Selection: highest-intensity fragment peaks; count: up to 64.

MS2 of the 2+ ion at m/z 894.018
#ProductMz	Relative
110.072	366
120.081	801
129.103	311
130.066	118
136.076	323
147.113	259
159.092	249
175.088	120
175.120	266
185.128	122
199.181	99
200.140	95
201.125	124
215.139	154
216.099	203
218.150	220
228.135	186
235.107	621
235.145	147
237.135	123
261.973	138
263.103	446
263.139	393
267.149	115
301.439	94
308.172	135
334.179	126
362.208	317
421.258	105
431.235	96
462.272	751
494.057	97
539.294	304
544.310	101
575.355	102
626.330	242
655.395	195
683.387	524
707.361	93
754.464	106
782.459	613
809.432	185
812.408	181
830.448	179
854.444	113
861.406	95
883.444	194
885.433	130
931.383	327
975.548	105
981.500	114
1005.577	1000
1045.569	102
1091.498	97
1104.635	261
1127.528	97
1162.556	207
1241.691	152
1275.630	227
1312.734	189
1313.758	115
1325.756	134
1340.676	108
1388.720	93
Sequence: VYVIAHVPIGYLPFAK (prob. 99%)
Mods: none
Theoretical neutral mass: 1786.0182 Da
Share of listed intensity explained: 56%
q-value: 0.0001
Source protein: Acid sphingomyelinase-like phosphodiesterase (smpdl3a, A0A8M2BHJ3)
Position in protein: 241-256
Taxon: Danio rerio
Observed mass: 1786.021 Da
Peak identities:
m/z 147.113: y1
m/z 218.150: y2
m/z 462.272: y4
m/z 575.355: y5
m/z 1005.577: y9
m/z 1104.635: y10
m/z 1241.691: y11
m/z 1312.734: y12
m/z 263.139: b2
m/z 362.208: b3
m/z 683.387: b6
m/z 782.459: b7
m/z 1325.756: b12
m/z 129.103: y1-H2O
m/z 200.140: y2-H2O
m/z 201.125: y2-NH3
m/z 544.310: y10-NH3^2+
m/z 235.145: a2
m/z 655.395: a6
m/z 754.464: a7
m/z 185.128: int IA
m/z 237.135: int HV
m/z 308.172: int AHV
m/z 334.179: int IGY
m/z 421.258: int VIAH
m/z 110.072: H immonium
m/z 120.081: F immonium
m/z 136.076: Y immonium

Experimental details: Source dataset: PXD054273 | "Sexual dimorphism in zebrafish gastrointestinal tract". The sample is from Danio rerio. Recorded for this sample: material: gastrointestinal tract. Peptides were produced with trypsin as the protease. The mass spectrometer used was Q Exactive HF, with HCD as the fragmentation method.